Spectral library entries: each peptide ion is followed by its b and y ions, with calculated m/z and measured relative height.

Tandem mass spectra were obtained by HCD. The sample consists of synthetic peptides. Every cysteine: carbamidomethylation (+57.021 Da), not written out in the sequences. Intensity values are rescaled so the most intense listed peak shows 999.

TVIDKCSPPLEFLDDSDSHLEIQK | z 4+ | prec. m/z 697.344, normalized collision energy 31
(147.113 260) <y1>
(201.123 999) <b2>
(259.153 20) <y4++>
(275.171 200) <y2>
(314.207 60) <b3>
(384.224 50) <y6++>
(388.255 190) <y3>
(402.700 40) <b7++>
(427.740 100) <y7++>
(429.234 50) <b4>
(451.226 100) <b8++>
(467.228 30) <y12+++>
(485.254 50) <y8++>
(499.752 120) <b9++>
(528.770 180) <y9++>
(556.294 50) <b10++>
(557.329 30) <b5>
(586.283 240) <y10++>
(620.816 30) <b11++>
(629.311 20) <y16+++>
(630.382 160) <y5>
(643.797 470) <y11++>
(661.662 210) <y17+++>
(700.339 360) <y12++>
(717.360 40) <b6>
(767.441 130) <y6>
(773.873 320) <y13++>
(804.392 280) <b7>
(825.057 40) <y21+++>
(838.394 160) <y14++>
(854.473 150) <y7>
(862.751 70) <y22+++>
(894.936 110) <y15++>
(901.445 40) <b8>
(909.435 40) <b16++>
(943.463 220) <y16++>
(969.500 70) <y8>
(991.989 310) <y17++>
(1035.505 70) <y18++>
(1056.532 140) <y9>
(1111.582 50) <b10>
(1115.520 20) <y19++>
(1171.559 110) <y10>
(1286.586 240) <y11>
(1399.670 90) <y12>
(1546.738 50) <y13>

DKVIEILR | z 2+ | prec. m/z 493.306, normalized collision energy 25
(175.119 50) <y1>
(244.129 410) <b2>
(288.203 30) <y2>
(343.198 390) <b3>
(401.287 80) <y3>
(435.792 280) <y7++>
(456.282 100) <b4>
(530.330 300) <y4>
(585.324 30) <b5>
(643.414 999) <y5>
(698.408 20) <b6>
(742.482 889) <y6>
(811.492 20) <b7>

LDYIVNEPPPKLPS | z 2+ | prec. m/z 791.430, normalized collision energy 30
(203.103 669) <y2>
(229.118 120) <b2>
(316.187 90) <y3>
(368.224 20) <y7++>
(392.182 719) <b3>
(444.282 20) <y4>
(505.266 170) <b4>
(541.334 70) <y5>
(604.334 70) <b5>
(638.387 260) <y6>
(718.377 20) <b6>
(735.440 999) <y7>
(847.420 100) <b7>
(864.483 20) <y8>
(944.472 10) <b8>
(978.525 120) <y9>
(1077.594 130) <y10>
(1190.678 30) <y11>
(1266.673 10) <b11>
(1353.741 10) <y12>
(1379.757 80) <b12>

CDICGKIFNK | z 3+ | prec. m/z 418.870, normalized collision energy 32
(147.113 999) <y1>
(261.156 519) <y2>
(276.065 420) <b2>
(353.716 150) <y6++>
(389.149 220) <b3>
(408.224 509) <y3>
(433.731 819) <y7++>
(490.273 200) <y8++>
(521.308 340) <y4>
(547.787 130) <y9++>
(549.180 40) <b4>
(606.201 50) <b5>
(649.403 50) <y5>
(706.425 300) <y6>
(866.455 370) <y7>

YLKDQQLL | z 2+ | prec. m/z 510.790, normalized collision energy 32
(132.102 579) <y1>
(245.186 330) <y2>
(277.155 350) <b2>
(324.671 190) <b5++>
(388.701 210) <b6++>
(405.250 40) <b3>
(520.277 180) <b4>
(648.335 420) <b5>
(744.425 629) <y6>
(776.394 999) <b6>
(857.509 160) <y7>
(889.478 180) <b7>

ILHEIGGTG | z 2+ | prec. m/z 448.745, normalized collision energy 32
(177.087 649) <y2>
(227.175 100) <b2>
(234.108 20) <y3>
(364.234 719) <b3>
(392.203 20) <y8++>
(404.214 10) <y5>
(411.229 40) <b8++>
(493.277 999) <b4>
(533.257 20) <y6>
(606.361 250) <b5>
(663.382 240) <b6>
(720.404 539) <b7>
(783.400 30) <y8>
(821.452 30) <b8>

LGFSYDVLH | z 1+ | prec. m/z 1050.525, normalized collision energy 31
(156.077 999) <y1>
(269.161 719) <y2>
(318.181 130) <b3>
(368.229 400) <y3>
(405.213 170) <b4>
(483.256 370) <y4>
(568.277 90) <b5>
(683.304 609) <b6>
(733.352 230) <y6>
(782.372 410) <b7>
(895.456 180) <b8>
(937.441 100) <y8>

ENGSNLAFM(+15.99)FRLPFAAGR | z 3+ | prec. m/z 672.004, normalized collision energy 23
(244.093 60) <b2>
(309.672 40) <y6++>
(444.264 40) <y8++>
(517.798 80) <y9++>
(591.316 200) <y10++>
(618.336 160) <y6>
(664.850 679) <y11++>
(700.369 999) <y12++>
(756.911 360) <y13++>
(813.932 260) <y14++>
(857.448 80) <y15++>
(885.959 300) <y16++>

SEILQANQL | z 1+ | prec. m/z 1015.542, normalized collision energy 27
(217.082 220) <b2>
(260.160 110) <y2>
(330.166 999) <b3>
(374.203 210) <y3>
(443.250 589) <b4>
(445.241 200) <y4>
(571.309 539) <b5>
(573.299 539) <y5>
(642.346 789) <b6>
(686.383 350) <y6>
(756.389 380) <b7>
(799.467 110) <y7>
(884.447 789) <b8>

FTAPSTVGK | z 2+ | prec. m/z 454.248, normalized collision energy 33
(147.113 80) <y1>
(204.134 190) <y2>
(249.123 190) <b2>
(294.671 300) <y6++>
(303.203 170) <y3>
(330.190 30) <y7++>
(404.250 150) <y4>
(491.282 210) <y5>
(588.335 999) <y6>
(659.372 689) <y7>
(760.420 280) <y8>

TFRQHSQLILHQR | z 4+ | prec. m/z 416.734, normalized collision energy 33
(175.119 300) <y1>
(203.116 20) <b3++>
(220.622 320) <y3++>
(249.123 20) <b2>
(277.164 70) <y4++>
(303.178 559) <y2>
(333.706 40) <y5++>
(335.675 120) <b5++>
(377.884 10) <y9+++>
(379.191 140) <b6++>
(390.248 30) <y6++>
(405.224 90) <b3>
(440.236 999) <y3>
(443.220 719) <b7++>
(497.272 20) <b12+++>
(497.793 60) <y8++>
(499.762 519) <b8++>
(521.627 30) <y12+++>
(533.283 90) <b4>
(553.320 739) <y4>
(556.304 80) <b9++>
(612.846 20) <b10++>
(666.405 280) <y5>
(670.342 90) <b5>
(757.374 50) <b6>
(779.489 170) <y6>
(885.433 50) <b7>
(907.547 20) <y7>
(998.517 40) <b8>
(1111.601 10) <b9>

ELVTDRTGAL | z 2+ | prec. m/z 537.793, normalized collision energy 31
(132.102 150) <y1>
(203.139 40) <y2>
(243.134 370) <b2>
(342.202 30) <b3>
(367.196 30) <y7++>
(416.730 30) <y8++>
(517.309 90) <y5>
(632.336 270) <y6>
(733.384 999) <y7>
(815.426 10) <b7>
(832.452 649) <y8>
(872.447 20) <b8>
(943.484 30) <b9>
(945.536 20) <y9>

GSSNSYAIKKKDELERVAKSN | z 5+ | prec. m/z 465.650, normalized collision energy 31
(133.061 230) <y1>
(145.061 370) <b2>
(220.093 150) <y2>
(337.701 60) <y6++>
(348.188 60) <y3>
(402.222 50) <y7++>
(419.225 40) <y4>
(430.233 140) <y11+++>
(433.168 10) <b5>
(458.764 130) <y8++>
(472.932 120) <y12+++>
(515.630 390) <y13+++>
(518.293 30) <y5>
(523.285 250) <y9++>
(553.325 390) <y14+++>
(577.004 999) <y15+++>
(580.799 170) <y10++>
(631.358 450) <y16+++>
(644.846 200) <y11++>
(660.369 789) <y17+++>
(698.383 160) <y18+++>
(702.383 120) <b19+++>
(708.894 210) <y12++>
(772.941 130) <y13++>
(803.437 10) <y7>
(829.483 40) <y14++>
(865.002 40) <y15++>
(916.521 10) <y8>
(1045.564 10) <y9>
(1160.591 20) <y10>

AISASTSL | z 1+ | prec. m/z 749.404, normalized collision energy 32
(185.128 999) <b2>
(219.134 749) <y2>
(272.160 999) <b3>
(320.182 325) <y3>
(343.198 375) <b4>
(430.230 262) <b5>
(531.277 75) <b6>
(565.283 137) <y6>